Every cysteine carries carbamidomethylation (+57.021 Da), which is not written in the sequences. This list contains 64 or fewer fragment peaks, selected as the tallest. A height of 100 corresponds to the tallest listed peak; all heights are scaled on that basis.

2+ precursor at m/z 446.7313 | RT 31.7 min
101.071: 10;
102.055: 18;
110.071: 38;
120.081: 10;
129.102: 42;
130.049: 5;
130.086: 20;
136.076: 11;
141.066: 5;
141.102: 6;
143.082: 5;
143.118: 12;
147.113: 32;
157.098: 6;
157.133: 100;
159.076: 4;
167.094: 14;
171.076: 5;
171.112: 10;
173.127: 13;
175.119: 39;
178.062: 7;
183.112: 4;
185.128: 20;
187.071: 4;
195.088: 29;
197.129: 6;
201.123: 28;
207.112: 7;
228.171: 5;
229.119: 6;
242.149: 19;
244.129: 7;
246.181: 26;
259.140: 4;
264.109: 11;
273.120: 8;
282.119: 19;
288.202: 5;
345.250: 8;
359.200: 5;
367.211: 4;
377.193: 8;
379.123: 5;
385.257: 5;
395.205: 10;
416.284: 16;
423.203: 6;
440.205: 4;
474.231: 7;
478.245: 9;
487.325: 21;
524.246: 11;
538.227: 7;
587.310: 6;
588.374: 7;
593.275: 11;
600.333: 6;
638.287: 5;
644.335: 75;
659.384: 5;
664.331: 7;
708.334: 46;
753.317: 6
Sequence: AIGLDM(+15.99)TR - firm
PTMs: oxidation on M6
Elemental formula: C36H65N11O13S
Theoretical neutral mass: 891.4484 Da
Explained intensity: 36%
Bond coverage: 5 of 7
From protein: Probable 2-keto-4-pentenoate hydratase / 2-oxohepta-3-ene-1,7-dioic acid hydratase (Catechol pathway) oxidoreductase protein (Rmet_0279, Q1LRR1)
Residues: 144-151
Neutral mass: 891.448 Da
Peptide ends: one end was not made by the enzyme
Explained peaks: a2 at 157.133; y1 at 175.119; b2 at 185.128; b3 at 242.149; y2-NH3 at 259.140; y3-CH4SO at 359.200; y3 at 423.203; y4-CH4SO at 474.231; y4 at 538.227; y5-CH4SO at 587.310; y6-CH4SO at 644.335; y6 at 708.334

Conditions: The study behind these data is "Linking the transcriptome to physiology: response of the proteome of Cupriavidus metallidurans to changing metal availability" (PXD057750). Material from Cupriavidus metallidurans CH34 was analysed. Sample conditions: medium: Tris-buffered mineral salt medium with sodium gluconate. The peptides result from digestion with trypsin. Measured on Orbitrap Exploris 480 (HCD).